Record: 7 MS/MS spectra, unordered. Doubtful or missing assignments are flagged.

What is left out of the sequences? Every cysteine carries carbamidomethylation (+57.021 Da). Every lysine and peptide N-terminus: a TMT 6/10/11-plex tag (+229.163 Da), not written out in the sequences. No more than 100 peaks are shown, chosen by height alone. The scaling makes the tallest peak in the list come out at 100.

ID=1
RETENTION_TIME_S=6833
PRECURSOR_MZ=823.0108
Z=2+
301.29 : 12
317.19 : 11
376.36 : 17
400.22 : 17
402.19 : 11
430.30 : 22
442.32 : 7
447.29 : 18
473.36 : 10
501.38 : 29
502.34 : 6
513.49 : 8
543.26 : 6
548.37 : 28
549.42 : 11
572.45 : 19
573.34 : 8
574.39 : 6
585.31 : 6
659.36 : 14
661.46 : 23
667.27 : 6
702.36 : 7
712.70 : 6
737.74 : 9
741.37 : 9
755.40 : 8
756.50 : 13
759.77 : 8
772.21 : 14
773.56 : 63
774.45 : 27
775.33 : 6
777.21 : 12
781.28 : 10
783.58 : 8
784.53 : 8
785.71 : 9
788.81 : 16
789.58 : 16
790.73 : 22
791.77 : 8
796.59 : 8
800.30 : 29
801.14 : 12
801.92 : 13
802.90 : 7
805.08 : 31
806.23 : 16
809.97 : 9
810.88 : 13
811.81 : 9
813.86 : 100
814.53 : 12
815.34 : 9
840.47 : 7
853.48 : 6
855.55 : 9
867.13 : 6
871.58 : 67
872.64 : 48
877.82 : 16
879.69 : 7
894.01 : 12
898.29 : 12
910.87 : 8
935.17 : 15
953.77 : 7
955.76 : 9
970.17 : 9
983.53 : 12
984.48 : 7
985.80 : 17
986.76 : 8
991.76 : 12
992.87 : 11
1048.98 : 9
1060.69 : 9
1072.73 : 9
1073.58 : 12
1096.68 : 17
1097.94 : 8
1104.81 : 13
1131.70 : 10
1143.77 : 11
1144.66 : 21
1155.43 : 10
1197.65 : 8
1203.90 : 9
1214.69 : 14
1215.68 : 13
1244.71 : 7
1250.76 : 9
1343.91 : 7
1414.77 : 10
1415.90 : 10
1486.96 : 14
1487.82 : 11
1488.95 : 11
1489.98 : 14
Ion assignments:
mz,ion
376.36,y1 +K
447.29,y2 +A
548.37,y3 +T
661.46,y4 +L
871.58,y6 +PI
1072.73,y8 +SN
1143.77,y9 +A
1214.69,y10 +A
317.19,b1 +S
430.30,b2 +L
501.38,b3 +A
659.36,b5 +AS
773.56,b6 +N
983.53,b8 +PI
1096.68,b9 +L
755.40,b6-18
853.48,b7-17
1250.76,b11-18
473.36,a3
572.45,b4 or y9^2
756.50,y5-18 or b6-17
813.86,precursor-18^2
502.34,b3 iso1
549.42,y3 iso1
872.64,y6 iso1
984.48,b8 iso1
1215.68,y10 iso1
Leading candidate: SLAASNPILTAK picked at isotope +1 99%
Calculated mass: 1643.0024 Da
Explained intensity: 43%
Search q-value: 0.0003
Residues the ladder does not order: P7-I8

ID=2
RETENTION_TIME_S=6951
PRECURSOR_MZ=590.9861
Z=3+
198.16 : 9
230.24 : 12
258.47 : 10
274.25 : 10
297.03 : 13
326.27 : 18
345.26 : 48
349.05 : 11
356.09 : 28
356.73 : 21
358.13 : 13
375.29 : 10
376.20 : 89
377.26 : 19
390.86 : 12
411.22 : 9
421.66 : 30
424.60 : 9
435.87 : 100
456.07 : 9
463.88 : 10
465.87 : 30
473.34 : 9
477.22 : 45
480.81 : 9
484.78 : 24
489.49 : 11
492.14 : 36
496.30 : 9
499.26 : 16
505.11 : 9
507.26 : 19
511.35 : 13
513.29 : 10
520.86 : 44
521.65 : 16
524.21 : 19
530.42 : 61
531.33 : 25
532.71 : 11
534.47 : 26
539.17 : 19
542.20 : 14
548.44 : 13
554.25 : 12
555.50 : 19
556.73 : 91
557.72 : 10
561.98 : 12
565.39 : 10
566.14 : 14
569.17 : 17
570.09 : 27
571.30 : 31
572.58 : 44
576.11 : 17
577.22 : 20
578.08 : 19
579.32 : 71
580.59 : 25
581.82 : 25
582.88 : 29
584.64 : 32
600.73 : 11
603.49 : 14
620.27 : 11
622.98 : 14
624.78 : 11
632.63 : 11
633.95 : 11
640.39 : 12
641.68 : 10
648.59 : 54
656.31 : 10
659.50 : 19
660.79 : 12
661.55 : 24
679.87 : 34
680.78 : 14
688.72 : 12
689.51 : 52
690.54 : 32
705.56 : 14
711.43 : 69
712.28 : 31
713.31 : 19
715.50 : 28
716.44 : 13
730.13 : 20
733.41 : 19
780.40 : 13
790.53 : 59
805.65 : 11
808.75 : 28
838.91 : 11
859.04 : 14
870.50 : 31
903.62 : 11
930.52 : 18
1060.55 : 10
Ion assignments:
mz,ion
499.26,y4
711.43,y6 +PD
484.78,y8^2 +QE
715.50,b4
930.52,b6 +SQ
465.87,b6^2
530.42,b7^2 +E
712.28,y6 iso1
716.44,b4 iso1
Leading candidate: VWSISQEPDPVQR picked at isotope +1 30% or other 70%

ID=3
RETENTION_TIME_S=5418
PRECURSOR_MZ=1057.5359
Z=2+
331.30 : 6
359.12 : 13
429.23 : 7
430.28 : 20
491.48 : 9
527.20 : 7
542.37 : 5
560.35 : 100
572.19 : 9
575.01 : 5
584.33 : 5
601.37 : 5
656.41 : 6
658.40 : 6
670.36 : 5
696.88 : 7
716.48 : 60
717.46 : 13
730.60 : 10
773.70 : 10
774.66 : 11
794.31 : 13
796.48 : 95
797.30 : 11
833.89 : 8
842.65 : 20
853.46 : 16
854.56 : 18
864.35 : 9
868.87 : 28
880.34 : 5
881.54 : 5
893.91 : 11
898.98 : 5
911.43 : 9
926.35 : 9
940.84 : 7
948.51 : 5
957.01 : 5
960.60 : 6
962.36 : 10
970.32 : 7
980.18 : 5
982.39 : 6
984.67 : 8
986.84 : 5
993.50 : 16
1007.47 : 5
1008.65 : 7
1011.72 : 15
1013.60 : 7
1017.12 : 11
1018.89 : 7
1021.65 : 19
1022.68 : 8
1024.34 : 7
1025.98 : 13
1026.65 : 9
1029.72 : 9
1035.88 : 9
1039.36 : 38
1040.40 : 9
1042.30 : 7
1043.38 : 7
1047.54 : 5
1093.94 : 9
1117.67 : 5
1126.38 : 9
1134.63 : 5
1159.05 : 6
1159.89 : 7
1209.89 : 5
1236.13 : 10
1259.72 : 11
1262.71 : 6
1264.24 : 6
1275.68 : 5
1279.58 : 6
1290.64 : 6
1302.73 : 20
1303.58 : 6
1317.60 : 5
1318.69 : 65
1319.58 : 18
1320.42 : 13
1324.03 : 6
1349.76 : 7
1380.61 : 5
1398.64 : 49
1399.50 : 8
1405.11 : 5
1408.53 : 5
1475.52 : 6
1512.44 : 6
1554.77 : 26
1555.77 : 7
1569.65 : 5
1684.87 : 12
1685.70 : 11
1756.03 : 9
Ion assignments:
mz,ion
560.35,y3 +PSK
716.48,y5 +GV
960.60,y7 +ED
1318.69,y11
1684.87,y15
1756.03,y16 +A
359.12,b1 +E
430.28,b2 +A
527.20,b3 +P
584.33,b4 +G
796.48,b6 +PN(deam)
853.46,b7 +G
1398.64,b12
1554.77,b14 +GV
542.37,y3-18
833.89,y15-18^2
1007.47,b9-18
1008.65,b9-17
1380.61,b12-18
331.30,a1
717.46,y5 iso1
797.30,b6 iso1
1319.58,y11 iso1
1399.50,b12 iso1
1555.77,b14 iso1
1685.70,y15 iso1
Leading candidate: EAPGPN(deam)GATEEDGVPSK 98%
Calculated mass: 2113.0581 Da
Explained intensity: 47%
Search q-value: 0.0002
Residues the ladder does not order: P5-N6, A8-E10, E11-D12, G13-V14, P15-K17

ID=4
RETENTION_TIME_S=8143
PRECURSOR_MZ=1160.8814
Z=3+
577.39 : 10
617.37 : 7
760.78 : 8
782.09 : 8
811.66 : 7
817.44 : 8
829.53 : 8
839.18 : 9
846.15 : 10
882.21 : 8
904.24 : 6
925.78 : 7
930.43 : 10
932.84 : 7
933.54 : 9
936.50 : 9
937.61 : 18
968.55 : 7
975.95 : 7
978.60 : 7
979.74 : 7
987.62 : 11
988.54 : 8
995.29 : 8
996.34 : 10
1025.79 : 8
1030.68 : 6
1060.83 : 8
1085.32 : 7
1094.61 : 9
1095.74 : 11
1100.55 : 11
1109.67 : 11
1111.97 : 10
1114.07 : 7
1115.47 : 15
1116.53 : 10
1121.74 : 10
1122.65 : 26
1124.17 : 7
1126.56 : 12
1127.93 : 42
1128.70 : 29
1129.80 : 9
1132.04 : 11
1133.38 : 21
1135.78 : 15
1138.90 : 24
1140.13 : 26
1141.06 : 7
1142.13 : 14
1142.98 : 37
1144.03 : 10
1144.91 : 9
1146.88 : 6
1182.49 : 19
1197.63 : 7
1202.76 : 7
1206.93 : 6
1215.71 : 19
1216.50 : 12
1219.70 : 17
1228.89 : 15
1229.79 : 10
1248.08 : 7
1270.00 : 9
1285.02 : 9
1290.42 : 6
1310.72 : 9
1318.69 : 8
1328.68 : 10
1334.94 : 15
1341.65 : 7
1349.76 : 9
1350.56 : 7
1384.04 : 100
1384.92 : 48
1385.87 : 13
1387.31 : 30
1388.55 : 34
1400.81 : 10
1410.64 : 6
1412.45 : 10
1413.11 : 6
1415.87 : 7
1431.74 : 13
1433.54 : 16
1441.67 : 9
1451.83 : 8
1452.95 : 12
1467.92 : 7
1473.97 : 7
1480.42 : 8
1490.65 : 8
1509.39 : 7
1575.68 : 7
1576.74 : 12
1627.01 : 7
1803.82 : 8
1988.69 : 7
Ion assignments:
mz,ion
577.39,y5
829.53,y7 +HD
1219.70,y11
1318.69,y12 +V
1575.68,y14 +PC
839.18,y15^2 +T
1133.38,y21^2
1388.55,y26^2
617.37,b4
817.44,b6 +SL
930.43,b7 +I
987.62,b8 +G
1100.55,b9 +L
1215.71,b10 +D
1328.68,b11 +L
1415.87,b12 +S
1803.82,b16
1115.47,y10-17
1124.17,y21-18^2
1197.63,b10-18
1310.72,b11-18
988.54,b8 iso1
1116.53,y10-17 iso1
Leading candidate: SNADSLIGLDLSSVSDTPCVSSTDHDSDTVR picked at isotope +1 99%
Calculated mass: 3478.6209 Da
Explained intensity: 21%
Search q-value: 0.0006
Residues the ladder does not order: S1-D4, S13-D16, P18-C19, S21-D24, H25-D26, S27-R31

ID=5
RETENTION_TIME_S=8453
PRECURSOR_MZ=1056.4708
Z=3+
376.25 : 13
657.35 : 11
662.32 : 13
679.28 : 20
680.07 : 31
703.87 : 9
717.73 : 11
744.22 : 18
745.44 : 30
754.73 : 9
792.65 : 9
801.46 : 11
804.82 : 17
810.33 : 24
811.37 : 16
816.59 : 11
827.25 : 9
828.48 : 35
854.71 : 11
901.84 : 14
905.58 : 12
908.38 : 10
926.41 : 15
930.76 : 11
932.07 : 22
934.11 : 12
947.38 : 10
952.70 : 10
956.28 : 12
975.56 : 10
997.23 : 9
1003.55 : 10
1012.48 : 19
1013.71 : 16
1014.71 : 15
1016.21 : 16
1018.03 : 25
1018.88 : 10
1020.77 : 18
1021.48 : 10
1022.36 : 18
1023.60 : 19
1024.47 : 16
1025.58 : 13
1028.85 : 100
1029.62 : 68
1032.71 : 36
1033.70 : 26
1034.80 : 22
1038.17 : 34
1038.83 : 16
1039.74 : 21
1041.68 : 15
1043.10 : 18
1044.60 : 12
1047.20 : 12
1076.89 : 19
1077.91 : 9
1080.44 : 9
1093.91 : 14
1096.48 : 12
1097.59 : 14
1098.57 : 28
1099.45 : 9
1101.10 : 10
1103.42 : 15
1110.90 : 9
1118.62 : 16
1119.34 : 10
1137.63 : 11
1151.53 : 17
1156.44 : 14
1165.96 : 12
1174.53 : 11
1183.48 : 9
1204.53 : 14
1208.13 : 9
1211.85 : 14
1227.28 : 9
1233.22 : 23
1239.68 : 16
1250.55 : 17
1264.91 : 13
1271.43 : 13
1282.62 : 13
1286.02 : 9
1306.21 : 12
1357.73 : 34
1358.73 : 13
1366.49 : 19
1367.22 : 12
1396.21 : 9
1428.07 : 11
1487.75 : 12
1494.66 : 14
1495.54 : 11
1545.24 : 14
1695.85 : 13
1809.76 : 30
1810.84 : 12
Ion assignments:
mz,ion
745.44,y7
816.59,y8 +A
1032.71,y10 +TD
1357.73,y13 +PDI
679.28,y13^2
744.22,y14^2 +E
901.84,y16^2 +EW
1023.60,y18^2 +ED
1250.55,b9
1494.66,b11 +DE
1809.76,b13 +WE
905.58,b13^2
1118.62,b17^2
1211.85,b19^2 +DA
1103.42,b8-18
1033.70,y10 iso1
1358.73,y13 iso1
1495.54,b11 iso1
1810.84,b13 iso1
Leading candidate: GEDAFCDPEDEWEPDITDAPVSSLSR picked at isotope +1 85% or other 15%
Calculated mass: 3165.3924 Da
Explained intensity: 22%
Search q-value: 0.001
Residues the ladder does not order: G1-P8, P14-I16, P20-R26

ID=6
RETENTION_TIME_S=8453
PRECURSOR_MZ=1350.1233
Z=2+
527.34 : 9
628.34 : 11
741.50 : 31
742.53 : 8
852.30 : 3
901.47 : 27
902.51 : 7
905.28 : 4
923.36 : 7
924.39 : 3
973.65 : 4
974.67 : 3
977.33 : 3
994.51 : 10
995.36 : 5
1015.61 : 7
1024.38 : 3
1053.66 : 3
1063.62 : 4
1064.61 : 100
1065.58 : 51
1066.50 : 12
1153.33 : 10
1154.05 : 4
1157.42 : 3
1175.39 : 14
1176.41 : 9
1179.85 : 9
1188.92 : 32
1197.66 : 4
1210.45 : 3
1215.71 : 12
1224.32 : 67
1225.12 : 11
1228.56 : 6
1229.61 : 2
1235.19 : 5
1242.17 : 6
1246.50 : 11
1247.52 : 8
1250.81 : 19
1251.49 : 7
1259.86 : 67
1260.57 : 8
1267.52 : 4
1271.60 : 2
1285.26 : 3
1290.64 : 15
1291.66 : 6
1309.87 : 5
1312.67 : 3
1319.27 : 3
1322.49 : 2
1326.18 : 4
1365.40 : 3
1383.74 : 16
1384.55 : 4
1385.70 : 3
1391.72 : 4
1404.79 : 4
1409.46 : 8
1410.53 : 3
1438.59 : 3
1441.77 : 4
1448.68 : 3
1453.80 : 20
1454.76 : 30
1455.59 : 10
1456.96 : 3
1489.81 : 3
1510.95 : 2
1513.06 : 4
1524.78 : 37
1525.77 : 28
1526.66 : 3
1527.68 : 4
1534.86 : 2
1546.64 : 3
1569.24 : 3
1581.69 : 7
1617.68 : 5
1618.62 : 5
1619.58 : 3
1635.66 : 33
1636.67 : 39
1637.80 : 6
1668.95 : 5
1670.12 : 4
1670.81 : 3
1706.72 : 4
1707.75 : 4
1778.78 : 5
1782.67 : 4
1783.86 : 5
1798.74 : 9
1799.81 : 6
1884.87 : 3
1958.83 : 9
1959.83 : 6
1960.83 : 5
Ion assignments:
mz,ion
1175.39,y11
1246.50,y12 +A
1409.46,y13 +Y
1635.66,y15 +PE
1798.74,y16 +Y
1958.83,y17 +C
527.34,b3 +SPL
628.34,b4 +T
741.50,b5 +I
901.47,b6 +C
1064.61,b7 +Y
1290.64,b9 +PE
1453.80,b10 +Y
1524.78,b11 +A
1581.69,b12 +G
1157.42,y11-18
1228.56,y12-18
1617.68,y15-18
742.53,b5 iso1
902.51,b6 iso1
1065.58,b7 iso1
1176.41,y11 iso1
1229.61,y12-18 iso1
1247.52,y12 iso1
1291.66,b9 iso1
1410.53,y13 iso1
1525.77,b11 iso1
1636.67,y15 iso1
1799.81,y16 iso1
1959.83,y17 iso1
Leading candidate: SPLTICYPEYAGSNTYEEAAAY 99%
Calculated mass: 2698.2312 Da
Explained intensity: 50%
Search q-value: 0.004
Cleavage: one end was not made by the enzyme
Residues the ladder does not order: S1-L3, P8-E9, S13-Y22

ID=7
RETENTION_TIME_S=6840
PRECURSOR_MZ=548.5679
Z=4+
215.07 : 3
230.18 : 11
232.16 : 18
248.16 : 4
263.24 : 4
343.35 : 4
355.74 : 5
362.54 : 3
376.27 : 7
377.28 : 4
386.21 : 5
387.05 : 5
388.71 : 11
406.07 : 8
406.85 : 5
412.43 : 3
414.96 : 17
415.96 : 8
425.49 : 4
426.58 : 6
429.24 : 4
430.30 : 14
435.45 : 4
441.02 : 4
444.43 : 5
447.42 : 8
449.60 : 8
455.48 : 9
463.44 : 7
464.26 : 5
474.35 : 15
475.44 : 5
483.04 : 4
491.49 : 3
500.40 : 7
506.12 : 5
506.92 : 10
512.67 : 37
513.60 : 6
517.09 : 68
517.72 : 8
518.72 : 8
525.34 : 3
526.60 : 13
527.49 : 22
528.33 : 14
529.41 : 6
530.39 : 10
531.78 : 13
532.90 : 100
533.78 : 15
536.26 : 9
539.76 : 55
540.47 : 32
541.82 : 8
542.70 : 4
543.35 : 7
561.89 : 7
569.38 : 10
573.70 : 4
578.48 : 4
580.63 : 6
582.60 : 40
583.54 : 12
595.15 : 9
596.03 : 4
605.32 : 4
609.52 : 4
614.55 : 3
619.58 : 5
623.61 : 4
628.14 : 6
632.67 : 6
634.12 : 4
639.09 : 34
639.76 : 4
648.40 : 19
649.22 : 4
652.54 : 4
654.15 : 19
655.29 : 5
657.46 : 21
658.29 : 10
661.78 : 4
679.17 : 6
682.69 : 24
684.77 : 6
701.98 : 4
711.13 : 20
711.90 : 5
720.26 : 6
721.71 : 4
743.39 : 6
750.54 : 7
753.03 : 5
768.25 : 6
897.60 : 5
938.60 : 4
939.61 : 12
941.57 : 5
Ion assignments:
mz,ion
232.16,y2 +GR
531.78,y9^2
582.60,y10^2 +T
388.71,y10^3
639.09,y11^2 +I
682.69,y12^2 +S
455.48,y12^3
711.13,y13^2 +G
474.35,y13^3
512.67,y14^3 +N
343.35,b1 +L
430.30,b2 +S
543.35,b3 +L
657.46,b4 +N
658.29,b4 iso1
Leading candidate: LSLNNGSITHLVIRPN(deam)GR 95%
Calculated mass: 2190.2436 Da
Explained intensity: 26%
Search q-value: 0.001
Residues the ladder does not order: H10-N16, G17-R18

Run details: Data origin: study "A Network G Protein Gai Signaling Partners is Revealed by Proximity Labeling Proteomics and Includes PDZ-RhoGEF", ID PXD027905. Species of origin: Homo sapiens. Enzymatic digestion was performed using trypsin. These are CID spectra acquired on Orbitrap Fusion. MS2 resolution: low (0.5 m/z tolerance).